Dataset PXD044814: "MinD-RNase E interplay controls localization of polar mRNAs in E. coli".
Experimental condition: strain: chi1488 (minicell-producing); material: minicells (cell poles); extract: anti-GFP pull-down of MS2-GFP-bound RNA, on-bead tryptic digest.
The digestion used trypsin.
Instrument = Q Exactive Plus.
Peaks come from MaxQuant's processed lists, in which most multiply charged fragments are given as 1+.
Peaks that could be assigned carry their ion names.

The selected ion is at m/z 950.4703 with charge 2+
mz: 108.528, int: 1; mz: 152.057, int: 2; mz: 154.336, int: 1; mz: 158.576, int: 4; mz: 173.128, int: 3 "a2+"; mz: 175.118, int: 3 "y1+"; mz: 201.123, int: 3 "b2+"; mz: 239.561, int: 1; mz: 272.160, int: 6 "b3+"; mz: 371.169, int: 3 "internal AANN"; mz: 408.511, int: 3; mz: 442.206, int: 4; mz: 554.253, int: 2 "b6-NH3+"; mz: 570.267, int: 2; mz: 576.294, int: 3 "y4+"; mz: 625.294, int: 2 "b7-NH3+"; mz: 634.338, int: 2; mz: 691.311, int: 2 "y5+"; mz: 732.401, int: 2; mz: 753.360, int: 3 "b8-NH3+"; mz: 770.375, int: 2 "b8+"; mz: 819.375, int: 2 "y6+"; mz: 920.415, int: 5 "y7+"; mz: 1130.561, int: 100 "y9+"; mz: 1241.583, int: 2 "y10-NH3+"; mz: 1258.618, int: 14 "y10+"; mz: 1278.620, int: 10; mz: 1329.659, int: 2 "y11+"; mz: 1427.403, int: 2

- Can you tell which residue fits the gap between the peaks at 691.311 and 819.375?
  The gap is 128.064, which matches glutamine (Q), residue mass 128.059.

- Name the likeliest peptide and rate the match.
  TVAANNAQPLTQDQC[Carbamidomethyl]LR
Reliability: very strong

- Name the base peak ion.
  The peak at m/z 1130.561 is y9+: the last 9 residues (PLTQDQCLR), charge 1+.

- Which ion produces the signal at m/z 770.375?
  Peak m/z 770.375 -> b8+: the first 8 residues (TVAANNAQ), charge 1+.

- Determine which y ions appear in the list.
  y1, y4, y5, y6, y7, y9, y10 and y11.

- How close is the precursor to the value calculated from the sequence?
  Computed m/z 950.4707, giving -0.4 ppm error.